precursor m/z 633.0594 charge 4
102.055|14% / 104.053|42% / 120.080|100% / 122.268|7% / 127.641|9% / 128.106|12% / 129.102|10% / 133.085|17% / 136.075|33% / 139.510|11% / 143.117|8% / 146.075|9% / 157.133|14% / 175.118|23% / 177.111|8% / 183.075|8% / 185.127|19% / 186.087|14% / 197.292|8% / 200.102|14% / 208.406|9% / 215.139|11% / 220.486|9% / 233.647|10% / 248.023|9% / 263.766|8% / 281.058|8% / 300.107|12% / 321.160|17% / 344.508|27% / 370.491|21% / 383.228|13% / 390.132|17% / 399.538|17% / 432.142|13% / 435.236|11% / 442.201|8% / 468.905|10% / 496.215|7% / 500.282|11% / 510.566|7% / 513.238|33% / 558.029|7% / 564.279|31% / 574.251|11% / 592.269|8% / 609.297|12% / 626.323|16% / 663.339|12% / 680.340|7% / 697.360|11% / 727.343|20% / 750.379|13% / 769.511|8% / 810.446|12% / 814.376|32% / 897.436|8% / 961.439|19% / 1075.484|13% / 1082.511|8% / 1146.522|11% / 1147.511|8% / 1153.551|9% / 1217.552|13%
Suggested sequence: AQQNAIALMEEIAANFSYEM[+15.9949]IR
Confidence: 0.99
Mods: oxidation on M20 | Elemental formula: C109H173N29O36S2 | Precursor error: +1.8 ppm | Intensity explained: 63% | From protein: Glycerol-3-phosphate acyltransferase (plsB, P58130) | Position in protein: 244-265 | Residues whose order the peaks leave open: A1-Q2, Q3-N4, M9-I12, M20-I21
Interpreted peaks: {"imm(E)": 102.055, "imm(M)": 104.053, "imm(F)": 120.080, "imm(Y)": 136.075, "int AI-CO": 157.133, "y1": 175.118, "b2-NH3": 183.075, "int AI": 185.127, "int NA": 186.087, "b2": 200.102, "int MEE": 390.132, "y3": 435.236, "b4": 442.201, "b5-NH3": 496.215, "y4-CH4SO": 500.282, "b5": 513.238, "y4": 564.279, "b6-NH3": 609.297, "b6": 626.323, "y5-CH4SO": 663.339, "b7-NH3": 680.340, "b7": 697.360, "y5": 727.343, "y6-CH4SO": 750.379, "b8": 810.446, "y6": 814.376, "y7": 961.439, "y8": 1075.484, "y9": 1146.522, "y10-CH4SO": 1153.551, "y10": 1217.552}

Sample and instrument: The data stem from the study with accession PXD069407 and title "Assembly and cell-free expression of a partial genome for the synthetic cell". Conditions of this sample: material: cell-free expression reaction (PURE system); time: 16 h at 37 °C; extract: tryptic digest. Peptides were produced with trypsin as the protease. Mass spectrometer: Q Exactive.